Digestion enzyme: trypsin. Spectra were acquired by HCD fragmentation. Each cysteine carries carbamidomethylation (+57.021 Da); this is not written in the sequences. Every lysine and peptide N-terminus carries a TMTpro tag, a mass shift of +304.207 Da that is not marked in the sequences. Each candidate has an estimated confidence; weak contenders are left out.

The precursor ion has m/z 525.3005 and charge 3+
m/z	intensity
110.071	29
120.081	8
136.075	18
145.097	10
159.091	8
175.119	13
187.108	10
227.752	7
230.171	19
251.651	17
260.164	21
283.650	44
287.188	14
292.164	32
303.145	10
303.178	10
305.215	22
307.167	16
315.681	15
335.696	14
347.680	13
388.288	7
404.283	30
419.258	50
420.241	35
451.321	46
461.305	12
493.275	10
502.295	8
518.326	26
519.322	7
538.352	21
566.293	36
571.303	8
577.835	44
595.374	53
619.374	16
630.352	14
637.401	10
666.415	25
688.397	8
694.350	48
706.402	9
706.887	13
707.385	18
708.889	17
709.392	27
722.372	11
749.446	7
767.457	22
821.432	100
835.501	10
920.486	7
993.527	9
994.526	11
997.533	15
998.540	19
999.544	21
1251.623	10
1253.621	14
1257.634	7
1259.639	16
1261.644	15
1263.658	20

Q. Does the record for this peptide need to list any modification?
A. Yes, it is modified: oxidation on M2.

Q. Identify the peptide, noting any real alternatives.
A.
* NM(ox)QLTAGSK, very strong, 99%

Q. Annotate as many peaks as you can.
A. 451.321 = y1, 538.352 = y2, 595.374 = y3, 666.415 = y4, 767.457 = y5, 419.258 = b1, 566.293 = b2, 694.350 = b3, 749.446 = y5-18, 502.295 = b2-64, 630.352 = b3-64, 305.215 = whole tag